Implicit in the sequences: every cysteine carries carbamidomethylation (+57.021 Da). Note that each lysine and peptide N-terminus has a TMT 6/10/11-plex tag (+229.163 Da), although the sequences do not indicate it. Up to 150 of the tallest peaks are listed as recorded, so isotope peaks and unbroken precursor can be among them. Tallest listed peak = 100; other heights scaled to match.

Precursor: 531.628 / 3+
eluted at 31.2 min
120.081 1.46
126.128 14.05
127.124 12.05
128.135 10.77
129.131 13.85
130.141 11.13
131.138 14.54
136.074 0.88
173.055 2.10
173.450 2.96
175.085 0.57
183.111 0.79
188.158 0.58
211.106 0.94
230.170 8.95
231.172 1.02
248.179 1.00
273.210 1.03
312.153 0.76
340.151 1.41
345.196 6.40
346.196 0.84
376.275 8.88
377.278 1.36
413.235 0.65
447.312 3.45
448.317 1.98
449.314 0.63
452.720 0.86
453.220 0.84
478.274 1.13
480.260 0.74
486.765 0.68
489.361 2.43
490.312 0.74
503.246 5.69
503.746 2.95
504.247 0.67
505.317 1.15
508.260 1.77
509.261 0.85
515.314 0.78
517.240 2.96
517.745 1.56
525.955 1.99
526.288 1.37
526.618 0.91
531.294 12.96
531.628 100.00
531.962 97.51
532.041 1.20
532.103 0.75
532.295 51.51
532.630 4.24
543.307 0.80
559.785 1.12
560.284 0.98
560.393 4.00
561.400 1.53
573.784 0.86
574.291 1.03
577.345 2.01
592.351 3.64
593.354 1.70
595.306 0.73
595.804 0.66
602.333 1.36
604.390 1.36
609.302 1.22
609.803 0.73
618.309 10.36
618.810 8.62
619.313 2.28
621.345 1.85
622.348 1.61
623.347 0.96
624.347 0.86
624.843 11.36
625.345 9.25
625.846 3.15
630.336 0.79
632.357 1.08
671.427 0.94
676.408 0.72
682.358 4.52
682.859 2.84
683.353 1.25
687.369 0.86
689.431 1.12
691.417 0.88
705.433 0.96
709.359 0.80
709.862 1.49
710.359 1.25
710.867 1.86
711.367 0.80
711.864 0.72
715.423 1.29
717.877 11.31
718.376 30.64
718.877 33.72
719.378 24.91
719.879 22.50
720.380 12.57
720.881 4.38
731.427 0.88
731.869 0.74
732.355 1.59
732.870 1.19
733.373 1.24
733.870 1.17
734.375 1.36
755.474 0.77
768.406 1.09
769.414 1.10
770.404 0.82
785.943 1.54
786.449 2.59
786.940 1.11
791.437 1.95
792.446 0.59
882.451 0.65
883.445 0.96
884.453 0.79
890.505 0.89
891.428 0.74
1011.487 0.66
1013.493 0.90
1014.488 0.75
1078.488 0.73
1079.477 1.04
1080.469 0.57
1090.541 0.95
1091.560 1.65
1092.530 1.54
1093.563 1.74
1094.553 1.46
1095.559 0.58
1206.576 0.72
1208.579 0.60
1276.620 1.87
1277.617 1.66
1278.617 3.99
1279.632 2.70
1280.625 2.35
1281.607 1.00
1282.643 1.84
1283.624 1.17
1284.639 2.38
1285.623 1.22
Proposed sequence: DYLFNELAK with a sodium ion in place of a proton (+21.982 Da) (unlocalised), probability 0.90
Neutral mass: 1591.862 Da
Ions assigned: 120.081 imm F, 126.128 reporter, 127.124 reporter, 128.135 reporter, 129.131 reporter, 130.141 reporter, 131.138 reporter, 136.074 imm Y, 230.170 whole tag, 231.172 whole tag+i, 345.196 b1, 346.196 b1+i, 376.275 y1, 377.278 y1+i, 413.235 y5(2+), 447.312 y2, 448.317 y2+i, 480.260 a2, 486.765 y6(2+), 508.260 b2, 509.261 b2+i, 525.955 precursor-NH3(3+), 526.288 precursor-NH3(3+)+i, 526.618 precursor-NH3(3+)+2i, 531.628 precursor(3+), 531.962 precursor(3+)+i, 532.295 precursor(3+)+2i, 532.630 precursor(3+)+3i, 543.307 y7(2+), 560.393 y3, 561.400 y3+i, 621.345 b3, 624.843 y8(2+), 625.345 y8(2+)+i, 625.846 y8(2+)+2i, 768.406 b4, 769.414 b4+i, 882.451 b5

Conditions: Sample origin: Arabidopsis thaliana. Recorded for this sample: material: seedling. The digest was prepared with trypsin. The peptide ions were fragmented by HCD; the mass spectrometer was Q Exactive.